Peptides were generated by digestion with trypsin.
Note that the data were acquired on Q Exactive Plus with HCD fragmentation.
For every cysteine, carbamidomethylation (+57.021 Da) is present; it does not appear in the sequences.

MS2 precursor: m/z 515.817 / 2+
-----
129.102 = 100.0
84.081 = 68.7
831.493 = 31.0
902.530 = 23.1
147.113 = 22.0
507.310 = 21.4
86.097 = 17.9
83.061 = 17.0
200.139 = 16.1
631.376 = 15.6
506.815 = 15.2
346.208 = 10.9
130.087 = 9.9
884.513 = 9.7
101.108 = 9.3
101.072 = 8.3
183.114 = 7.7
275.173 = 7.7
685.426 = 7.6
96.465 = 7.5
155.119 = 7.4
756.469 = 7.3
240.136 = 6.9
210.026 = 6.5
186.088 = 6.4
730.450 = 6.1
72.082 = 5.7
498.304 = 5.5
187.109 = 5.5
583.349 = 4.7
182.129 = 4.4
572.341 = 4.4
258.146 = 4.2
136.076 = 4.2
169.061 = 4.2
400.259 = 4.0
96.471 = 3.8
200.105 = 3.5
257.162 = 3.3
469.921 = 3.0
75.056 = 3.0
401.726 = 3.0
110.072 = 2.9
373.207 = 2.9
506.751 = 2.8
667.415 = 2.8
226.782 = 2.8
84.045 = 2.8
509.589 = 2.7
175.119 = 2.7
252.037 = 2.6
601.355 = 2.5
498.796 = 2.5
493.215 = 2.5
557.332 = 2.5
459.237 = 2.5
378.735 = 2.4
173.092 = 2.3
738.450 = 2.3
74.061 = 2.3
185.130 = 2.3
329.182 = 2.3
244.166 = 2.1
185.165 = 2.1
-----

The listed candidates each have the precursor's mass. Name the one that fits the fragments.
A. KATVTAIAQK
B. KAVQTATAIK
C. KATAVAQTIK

The answer is A, KATVTAIAQK. Matched b and y ions stand at 14 for A, 5 for B and 6 for C.

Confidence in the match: 99%
Assignments: {"147.113": "y1", "275.173": "y2", "346.208": "y3", "631.376": "y6", "730.450": "y7", "831.493": "y8", "902.530": "y9", "200.139": "b2", "400.259": "b4", "572.341": "b6", "685.426": "b7", "756.469": "b8", "378.735": "b8++", "884.513": "b9", "129.102": "y1-H2O", "130.087": "y1-NH3", "257.162": "y2-H2O", "258.146": "y2-NH3", "329.182": "y3-NH3", "182.129": "b2-H2O", "183.114": "b2-NH3", "667.415": "b7-H2O", "738.450": "b8-H2O", "101.108": "a1", "506.815": "parent-H2O++", "507.310": "parent-NH3++", "173.092": "AT internal", "185.130": "AI internal", "200.105": "AQ internal", "373.207": "ATVT internal", "72.082": "Imm-V", "74.061": "Imm-T", "84.045": "Imm-Q-NH3", "84.081": "Imm-K-NH3", "86.097": "Imm-L/I", "101.072": "Imm-Q"}